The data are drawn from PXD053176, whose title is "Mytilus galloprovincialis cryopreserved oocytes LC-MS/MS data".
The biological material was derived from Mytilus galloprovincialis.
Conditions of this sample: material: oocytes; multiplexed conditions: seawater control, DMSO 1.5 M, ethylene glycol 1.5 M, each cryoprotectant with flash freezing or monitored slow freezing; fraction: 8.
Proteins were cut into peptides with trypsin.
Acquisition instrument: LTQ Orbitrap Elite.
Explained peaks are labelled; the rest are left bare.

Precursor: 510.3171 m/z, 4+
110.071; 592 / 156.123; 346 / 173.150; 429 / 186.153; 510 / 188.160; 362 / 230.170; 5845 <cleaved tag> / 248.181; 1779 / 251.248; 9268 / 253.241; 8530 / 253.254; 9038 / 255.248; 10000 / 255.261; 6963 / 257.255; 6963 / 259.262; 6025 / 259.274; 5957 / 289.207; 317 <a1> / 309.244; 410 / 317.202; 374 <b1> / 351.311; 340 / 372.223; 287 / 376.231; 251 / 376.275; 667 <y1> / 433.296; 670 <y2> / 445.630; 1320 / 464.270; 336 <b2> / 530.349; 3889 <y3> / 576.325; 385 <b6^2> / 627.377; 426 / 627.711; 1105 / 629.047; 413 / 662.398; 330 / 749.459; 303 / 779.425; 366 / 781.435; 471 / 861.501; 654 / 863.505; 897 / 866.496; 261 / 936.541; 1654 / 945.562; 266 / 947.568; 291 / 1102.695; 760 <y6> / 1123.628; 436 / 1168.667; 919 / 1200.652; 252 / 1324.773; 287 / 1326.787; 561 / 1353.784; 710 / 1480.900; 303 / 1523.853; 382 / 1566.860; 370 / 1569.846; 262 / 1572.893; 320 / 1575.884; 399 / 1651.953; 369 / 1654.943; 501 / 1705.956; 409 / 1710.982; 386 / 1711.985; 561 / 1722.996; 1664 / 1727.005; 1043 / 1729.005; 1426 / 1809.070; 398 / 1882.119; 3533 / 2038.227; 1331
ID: [TMT6plex]-SFK[TMT6plex]DTNK[TMT6plex]PGK[TMT6plex] (fairly high)
Elemental formula: C81[13C]16H160N18[15N]4O24; Calculated mass: 2037.2394 Da; Precursor error: -0.1 ppm; Organism: Mytilus galloprovincialis; Order not fixed by the main ion series: K3-D4, T5-N6